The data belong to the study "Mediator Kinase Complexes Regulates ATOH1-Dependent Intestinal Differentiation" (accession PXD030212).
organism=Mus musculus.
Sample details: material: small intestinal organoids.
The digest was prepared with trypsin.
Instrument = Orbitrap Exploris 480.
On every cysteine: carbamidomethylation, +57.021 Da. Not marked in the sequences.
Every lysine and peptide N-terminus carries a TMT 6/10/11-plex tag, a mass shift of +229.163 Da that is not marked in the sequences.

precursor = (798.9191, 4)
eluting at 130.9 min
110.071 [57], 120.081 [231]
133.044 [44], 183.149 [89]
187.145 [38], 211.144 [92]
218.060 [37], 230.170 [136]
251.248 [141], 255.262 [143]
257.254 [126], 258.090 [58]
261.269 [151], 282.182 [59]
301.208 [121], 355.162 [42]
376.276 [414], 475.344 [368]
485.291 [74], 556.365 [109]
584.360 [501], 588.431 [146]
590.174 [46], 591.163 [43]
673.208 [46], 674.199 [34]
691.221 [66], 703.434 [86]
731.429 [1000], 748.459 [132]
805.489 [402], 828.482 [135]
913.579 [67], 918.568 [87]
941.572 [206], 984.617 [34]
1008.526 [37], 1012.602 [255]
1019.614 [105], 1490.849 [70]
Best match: APSVFPLAPCCGDTPSSTVTLGCLVK
Reliability: confident
Close rivals: none in contention
Molecular formula: C134[13C]8H232N32[15N]2O42S3; Calculated mass: 3191.6435 Da; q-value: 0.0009; Residues the ladder does not order: P2-S3, P9-T14, P15-V19
Assignments: 731.429 [b5] | 584.360 [b4] | 376.276 [y1] | 805.489 [y5] | 475.344 [y2] | 1012.602 [b8] | 120.081 [imm(F)] | 941.572 [b7] | 588.431 [y3] | 230.170 [intact tag] | 828.482 [b6] | 748.459 [y4] | 301.208 [b1] | 556.365 [a4] | 1019.614 [y7] | 211.144 [PL internal] | 183.149 [PL-CO internal] | 918.568 [y6] | 703.434 [a5] | 485.291 [b3] | 1490.849 [y12] | 691.221 [PCCGDT internal] | 282.182 [PLA internal] | 258.090 [PC internal] | 590.174 [PCCGD internal] | 133.044 [imm(C(cam))] | 218.060 [CG internal]